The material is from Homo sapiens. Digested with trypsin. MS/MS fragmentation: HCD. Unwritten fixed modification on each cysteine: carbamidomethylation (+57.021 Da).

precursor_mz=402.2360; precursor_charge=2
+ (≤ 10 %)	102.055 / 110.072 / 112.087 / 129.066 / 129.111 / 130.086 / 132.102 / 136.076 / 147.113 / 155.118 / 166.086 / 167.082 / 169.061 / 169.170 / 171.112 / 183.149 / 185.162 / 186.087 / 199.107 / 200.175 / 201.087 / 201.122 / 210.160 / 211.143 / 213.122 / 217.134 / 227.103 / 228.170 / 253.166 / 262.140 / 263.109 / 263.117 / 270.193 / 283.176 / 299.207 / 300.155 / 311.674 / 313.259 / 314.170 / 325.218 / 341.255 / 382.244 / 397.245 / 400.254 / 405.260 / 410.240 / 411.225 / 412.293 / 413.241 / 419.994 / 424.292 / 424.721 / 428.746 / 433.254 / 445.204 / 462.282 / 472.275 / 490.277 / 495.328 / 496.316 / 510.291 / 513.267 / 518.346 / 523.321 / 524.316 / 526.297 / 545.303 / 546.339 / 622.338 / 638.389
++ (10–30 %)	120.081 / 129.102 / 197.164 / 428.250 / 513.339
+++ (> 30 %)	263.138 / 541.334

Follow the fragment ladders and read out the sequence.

The precursor sits at m/z 402.2360 with charge 2+, so the neutral mass is 802.457 Da.

With a proton (1.007) as the starting point, the b ladder from the N-terminus reads:
b2 228.170: +227.163 = a gap (could be K + V, in either order)
b3 299.207: +71.037 = A
b4 428.250: +129.043 = E
b5 541.334: +113.084 = L/I
b6 638.389: +97.055 = P
MH+ - H2O - last b ion: 147.07 = F

The steps fix {227.163}AELPF, where a mass stands for residues that they leave open. L = Leu or Ile.

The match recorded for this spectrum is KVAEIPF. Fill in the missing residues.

KV accounts for the 227.163 gap (calc. 227.163).
The whole peptide comes to 802.459 Da, against 802.457 measured.

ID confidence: 95%
Ion assignments:
166.086 → y1 +F
263.138 → y2 +P
228.170 → b2 +KV
299.207 → b3 +A
428.250 → b4 +E
541.334 → b5 +I
638.389 → b6 +P
210.160 → b2-H2O
211.143 → b2-NH3
410.240 → b4-H2O
411.225 → b4-NH3
523.321 → b5-H2O
200.175 → a2
400.254 → a4
513.339 → a5
171.112 → internal VA
201.087 → internal AE
300.155 → internal VAE
314.170 → internal AEI
413.241 → internal VAEI
102.055 → immonium E
120.081 → immonium F